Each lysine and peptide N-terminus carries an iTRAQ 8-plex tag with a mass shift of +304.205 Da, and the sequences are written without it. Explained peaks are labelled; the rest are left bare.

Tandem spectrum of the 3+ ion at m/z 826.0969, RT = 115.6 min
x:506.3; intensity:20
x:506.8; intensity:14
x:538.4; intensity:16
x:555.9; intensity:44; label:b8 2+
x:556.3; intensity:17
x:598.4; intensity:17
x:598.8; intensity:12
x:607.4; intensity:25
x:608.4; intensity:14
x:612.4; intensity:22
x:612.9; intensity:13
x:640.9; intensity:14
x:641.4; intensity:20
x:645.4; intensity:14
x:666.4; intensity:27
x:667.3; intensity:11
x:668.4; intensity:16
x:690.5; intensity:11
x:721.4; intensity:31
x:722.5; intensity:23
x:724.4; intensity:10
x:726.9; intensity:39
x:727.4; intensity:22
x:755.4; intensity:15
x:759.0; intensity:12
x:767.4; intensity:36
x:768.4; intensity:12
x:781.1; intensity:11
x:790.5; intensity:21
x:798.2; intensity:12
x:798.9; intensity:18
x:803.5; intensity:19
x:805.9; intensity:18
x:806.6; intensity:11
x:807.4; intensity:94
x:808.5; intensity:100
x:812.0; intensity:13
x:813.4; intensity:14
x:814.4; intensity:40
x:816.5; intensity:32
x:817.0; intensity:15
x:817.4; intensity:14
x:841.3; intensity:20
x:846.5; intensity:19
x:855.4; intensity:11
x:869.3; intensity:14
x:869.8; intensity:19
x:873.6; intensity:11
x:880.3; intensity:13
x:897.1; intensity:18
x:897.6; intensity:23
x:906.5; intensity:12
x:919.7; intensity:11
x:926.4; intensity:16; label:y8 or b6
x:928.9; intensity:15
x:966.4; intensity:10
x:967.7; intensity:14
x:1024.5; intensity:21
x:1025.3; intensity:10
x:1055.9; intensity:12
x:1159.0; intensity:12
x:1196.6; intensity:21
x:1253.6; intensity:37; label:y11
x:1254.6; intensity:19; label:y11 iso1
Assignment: SQTTGFPSLITIFSAPNYLD 0.50; DTSM(+15.99)GNSSSGMARKGPIR 0.05; something unlisted 0.45
More than one sequence is compatible with the scan.
Neutral mass: 2475.269 Da

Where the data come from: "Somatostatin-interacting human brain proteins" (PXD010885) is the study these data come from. The sample comes from Homo sapiens. Sample conditions: material: brain frontal lobe extract; clinical group: non-dementia postmortem; extract: streptavidin affinity capture eluate with biotinylated somatostatin peptide baits; mixed baits: SST28, SST14, SST14Δ7–10 control. Proteolysis: trypsin. Fragment spectra were generated by CID and measured on Orbitrap Fusion ETD. Fragments were measured at unit resolution, so match them within 0.5 m/z.